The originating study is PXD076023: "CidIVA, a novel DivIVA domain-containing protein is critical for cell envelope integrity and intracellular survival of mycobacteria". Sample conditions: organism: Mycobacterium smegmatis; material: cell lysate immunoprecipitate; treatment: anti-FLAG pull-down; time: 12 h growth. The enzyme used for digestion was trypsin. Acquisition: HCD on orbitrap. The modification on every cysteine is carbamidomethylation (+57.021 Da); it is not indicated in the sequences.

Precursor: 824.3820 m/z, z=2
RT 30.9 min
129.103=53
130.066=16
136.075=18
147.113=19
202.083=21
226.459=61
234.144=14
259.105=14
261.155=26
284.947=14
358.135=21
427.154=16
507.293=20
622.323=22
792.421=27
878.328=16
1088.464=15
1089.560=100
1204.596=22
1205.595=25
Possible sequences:
1. SNGGQDPEAGIDFVNK, probability 0.99
Formula: C69H106N20O27; Theoretical neutral mass: 1646.7536 Da; Mass error: -2.5 ppm; Explained intensity: 72%; Backbone bonds with an ion: 9 of 15; Observed mass: 1646.749 Da
Matched peaks: 129.103 is y1-18 | 147.113 is y1 | 202.083 is b2 | 259.105 is b3 | 261.155 is y2 | 358.135 is internal GGQD | 427.154 is b5-17 | 507.293 is y4 | 622.323 is y5 | 792.421 is y7 | 1089.560 is y10 | 1204.596 is y11 | 1205.595 is y11 M+1